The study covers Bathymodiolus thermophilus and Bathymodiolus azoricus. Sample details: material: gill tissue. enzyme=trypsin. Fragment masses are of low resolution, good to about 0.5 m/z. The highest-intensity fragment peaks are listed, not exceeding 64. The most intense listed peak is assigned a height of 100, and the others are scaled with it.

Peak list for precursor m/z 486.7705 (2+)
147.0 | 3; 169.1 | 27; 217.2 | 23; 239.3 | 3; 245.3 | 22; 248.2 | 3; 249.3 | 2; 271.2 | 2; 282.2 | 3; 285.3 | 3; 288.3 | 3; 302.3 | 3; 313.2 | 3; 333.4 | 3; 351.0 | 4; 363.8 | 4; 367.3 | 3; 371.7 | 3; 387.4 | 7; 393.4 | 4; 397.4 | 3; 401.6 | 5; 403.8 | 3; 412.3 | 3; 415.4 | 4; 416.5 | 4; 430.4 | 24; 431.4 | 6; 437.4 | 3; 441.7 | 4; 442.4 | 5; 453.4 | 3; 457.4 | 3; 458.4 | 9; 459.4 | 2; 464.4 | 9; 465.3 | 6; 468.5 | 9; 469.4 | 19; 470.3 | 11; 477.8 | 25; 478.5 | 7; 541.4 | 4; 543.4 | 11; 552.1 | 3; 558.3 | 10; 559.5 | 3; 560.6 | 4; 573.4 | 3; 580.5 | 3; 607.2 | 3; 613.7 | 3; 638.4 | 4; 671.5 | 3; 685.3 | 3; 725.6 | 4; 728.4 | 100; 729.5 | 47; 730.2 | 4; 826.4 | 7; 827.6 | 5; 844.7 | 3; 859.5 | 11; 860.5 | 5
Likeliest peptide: LMGLQPWK
Match confidence: confident, 99%
Alternatives: none
Chemical formula: C46H73N11O10S; Calculated mass: 971.5263 Da; Precursor mass error: +0.2 ppm; Backbone bonds with an ion: 7 of 7; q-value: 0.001; Measured neutral mass: 971.526 Da; Residues whose order the peaks leave open: none
Fragment assignments:
mz,ion
147.0,y1
333.4,y2
430.4,y3
558.3,y4
671.5,y5
728.4,y6
859.5,y7
245.3,b2
302.3,b3
415.4,b4
543.4,b5
826.4,b7
412.3,y3-H2O
541.4,y4-NH3
397.4,b4-H2O
217.2,a2
477.8,parent-H2O++
431.4,y3 isotope
729.5,y6 isotope
860.5,y7 isotope